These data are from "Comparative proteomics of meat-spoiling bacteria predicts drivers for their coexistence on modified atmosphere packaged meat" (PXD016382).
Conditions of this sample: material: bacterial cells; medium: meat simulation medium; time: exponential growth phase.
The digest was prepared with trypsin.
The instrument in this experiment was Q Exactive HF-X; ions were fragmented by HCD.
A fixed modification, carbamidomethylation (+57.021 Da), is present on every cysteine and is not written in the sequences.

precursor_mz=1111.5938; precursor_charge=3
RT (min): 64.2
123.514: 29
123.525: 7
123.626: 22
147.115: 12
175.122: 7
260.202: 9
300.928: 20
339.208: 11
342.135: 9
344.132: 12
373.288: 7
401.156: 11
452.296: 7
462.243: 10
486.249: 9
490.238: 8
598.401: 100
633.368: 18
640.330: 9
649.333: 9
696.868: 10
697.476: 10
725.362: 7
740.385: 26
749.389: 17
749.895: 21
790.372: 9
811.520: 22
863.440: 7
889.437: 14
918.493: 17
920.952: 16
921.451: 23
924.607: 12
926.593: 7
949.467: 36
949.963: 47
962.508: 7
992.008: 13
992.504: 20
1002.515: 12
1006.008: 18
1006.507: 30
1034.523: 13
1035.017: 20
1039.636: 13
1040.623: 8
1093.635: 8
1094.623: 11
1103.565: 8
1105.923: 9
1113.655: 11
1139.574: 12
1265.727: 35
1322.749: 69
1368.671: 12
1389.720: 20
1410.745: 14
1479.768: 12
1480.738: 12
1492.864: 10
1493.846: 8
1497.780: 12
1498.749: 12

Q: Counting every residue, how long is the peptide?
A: The peptide is 31 residues long.

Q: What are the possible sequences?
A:
1) DFGGLYHVLHGTISPMDGIGPEDINVPQLLK (90%)

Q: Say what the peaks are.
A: 147.115 [y1+]; 260.202 [y2+]; 373.288 [y3+]; 598.401 [y5+]; 697.476 [y6+]; 811.520 [y7+]; 924.607 [y8+]; 1039.636 [y9+]; 1265.727 [y11+]; 633.368 [y11++]; 1322.749 [y12+]; 1492.864 [y14+]; 918.493 [y17++]; 490.238 [b5+]; 790.372 [b7+]; 889.437 [b8+]; 1002.515 [b9+]; 1139.574 [b10+]; 649.333 [b12++]; 1410.745 [b13+]; 1497.780 [b14+]; 749.389 [b14++]; 863.440 [b16++]; 920.952 [b17++]; 949.467 [b18++]; 1006.008 [b19++]; 1034.523 [b20++]; 1480.738 [b28++]; 640.330 [b12-H2O++]; 696.868 [b13-H2O++]; 1479.768 [b14-H2O+]; 740.385 [b14-H2O++]; 462.243 [a5+]; 1105.923 [parent-NH3+++]; 339.208 [int PQL]; 342.135 [int PED]; 344.132 [int PMD]; 401.156 [int PMDG]; 452.296 [int PQLL]; 749.895 [b14++ iso1]; 921.451 [b17++ iso1]; 949.963 [b18++ iso1]; 1006.507 [b19++ iso1]; 1035.017 [b20++ iso1]

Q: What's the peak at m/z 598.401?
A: The ion at m/z 598.401 is y5+, corresponding to the last 5 residues (PQLLK), charge 1+.